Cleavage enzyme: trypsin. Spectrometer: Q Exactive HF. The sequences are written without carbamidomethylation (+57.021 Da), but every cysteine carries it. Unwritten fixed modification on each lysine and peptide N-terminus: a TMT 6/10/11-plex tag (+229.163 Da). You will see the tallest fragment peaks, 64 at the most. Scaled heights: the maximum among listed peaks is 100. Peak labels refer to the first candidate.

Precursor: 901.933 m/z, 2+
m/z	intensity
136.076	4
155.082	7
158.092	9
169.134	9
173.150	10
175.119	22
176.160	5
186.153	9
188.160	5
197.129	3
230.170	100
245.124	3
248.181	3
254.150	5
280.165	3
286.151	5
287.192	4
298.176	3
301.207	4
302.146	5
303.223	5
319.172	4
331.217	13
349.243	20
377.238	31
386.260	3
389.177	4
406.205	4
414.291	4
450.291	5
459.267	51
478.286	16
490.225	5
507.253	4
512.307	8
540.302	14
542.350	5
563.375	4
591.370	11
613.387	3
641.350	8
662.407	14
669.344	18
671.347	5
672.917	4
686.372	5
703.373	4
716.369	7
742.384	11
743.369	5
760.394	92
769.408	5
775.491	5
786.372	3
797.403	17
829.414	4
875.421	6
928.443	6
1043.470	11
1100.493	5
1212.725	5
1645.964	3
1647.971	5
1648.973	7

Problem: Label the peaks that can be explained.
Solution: y1 (175.119) | y3 (319.172) | y4 (406.205) | y5 (507.253) | y7 (703.373) | y8 (760.394) | y9 (875.421) | b1 (377.238) | b2 (540.302) | b3 (669.344) | b4 (797.403) | b5 (928.443) | b6 (1043.470) | b7 (1100.493) | y1-NH3 (158.092) | y2-NH3 (245.124) | y3-NH3 (302.146) | y4-NH3 (389.177) | y5-NH3 (490.225) | y8-H2O (742.384) | y8-NH3 (743.369) | a1 (349.243) | a2 (512.307) | a3 (641.350) | a4 (769.408) | int GP (155.082) | int PV-CO (169.134) | int PV (197.129) | int GPV (254.150) | int PVT-H2O (280.165) | int PVT (298.176) | Y immonium (136.076) | intact tag (230.170)

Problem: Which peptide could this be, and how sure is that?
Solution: FYEQMN[Deamidated]GPVTSGSR [0.99]

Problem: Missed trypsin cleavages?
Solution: There are none.

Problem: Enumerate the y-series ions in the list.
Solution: y1, y3, y4, y5, y7, y8 and y9.

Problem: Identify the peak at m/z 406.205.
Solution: The signal at m/z 406.205 corresponds to y4, namely the last 4 residues (SGSR), charge 1+.

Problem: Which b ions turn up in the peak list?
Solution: b1, b2, b3, b4, b5, b6 and b7.